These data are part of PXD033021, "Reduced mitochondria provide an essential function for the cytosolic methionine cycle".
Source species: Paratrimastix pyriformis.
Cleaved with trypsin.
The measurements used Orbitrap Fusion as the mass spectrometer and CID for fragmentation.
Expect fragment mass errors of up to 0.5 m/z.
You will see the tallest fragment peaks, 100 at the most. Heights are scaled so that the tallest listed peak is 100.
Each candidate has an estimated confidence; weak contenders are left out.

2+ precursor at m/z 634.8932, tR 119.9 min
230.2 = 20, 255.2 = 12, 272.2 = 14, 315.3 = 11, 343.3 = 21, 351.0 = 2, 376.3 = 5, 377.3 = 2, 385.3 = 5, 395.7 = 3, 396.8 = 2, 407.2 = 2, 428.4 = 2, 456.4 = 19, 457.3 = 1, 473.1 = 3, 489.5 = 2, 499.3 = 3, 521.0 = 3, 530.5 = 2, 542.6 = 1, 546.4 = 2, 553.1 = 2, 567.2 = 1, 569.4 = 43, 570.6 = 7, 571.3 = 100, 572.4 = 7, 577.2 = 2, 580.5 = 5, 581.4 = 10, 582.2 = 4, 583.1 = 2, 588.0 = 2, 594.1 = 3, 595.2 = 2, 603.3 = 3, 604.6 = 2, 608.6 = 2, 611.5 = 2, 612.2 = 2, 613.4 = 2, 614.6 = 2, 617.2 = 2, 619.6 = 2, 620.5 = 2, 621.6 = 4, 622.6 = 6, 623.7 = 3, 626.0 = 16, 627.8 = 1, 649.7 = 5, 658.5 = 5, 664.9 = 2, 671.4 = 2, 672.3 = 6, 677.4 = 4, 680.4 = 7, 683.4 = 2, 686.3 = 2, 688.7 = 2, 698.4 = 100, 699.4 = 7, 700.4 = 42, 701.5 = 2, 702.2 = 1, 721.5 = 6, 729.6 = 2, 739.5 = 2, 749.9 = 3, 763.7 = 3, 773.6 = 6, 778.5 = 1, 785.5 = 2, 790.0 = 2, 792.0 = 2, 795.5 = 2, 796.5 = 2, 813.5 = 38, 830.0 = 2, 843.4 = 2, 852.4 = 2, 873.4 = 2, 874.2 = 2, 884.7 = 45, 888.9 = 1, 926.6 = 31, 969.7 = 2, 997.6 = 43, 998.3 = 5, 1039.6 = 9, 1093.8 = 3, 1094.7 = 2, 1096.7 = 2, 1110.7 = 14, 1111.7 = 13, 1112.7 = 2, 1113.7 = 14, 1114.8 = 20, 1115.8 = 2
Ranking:
- (tmt)-LIDELAIPR (0.99)
PTMs: a TMT 6/10/11-plex tag on the N-terminus
Molecular formula: C55[13C]4H102N13[15N]O16
Monoisotopic mass: 1267.7703 Da
Precursor mass error: +1.2 ppm
Bond coverage: 6 of 8
Neutral mass: 1267.772 Da
Order not fixed by the main ion series: L5-A6, P8-R9
Assignments:
mz,ion
272.2,y2
385.3,y3
569.4,y5
698.4,y6
813.5,y7
926.6,y8
343.3,b1
571.3,b3
700.4,b4
884.7,b6
997.6,b7
255.2,y2-NH3
680.4,y6-H2O
315.3,a1
428.4,a2
969.7,a7
456.4,b2 or y4
626.0,prec-H2O^2
572.4,b3 13C
699.4,y6 13C
701.5,b4 13C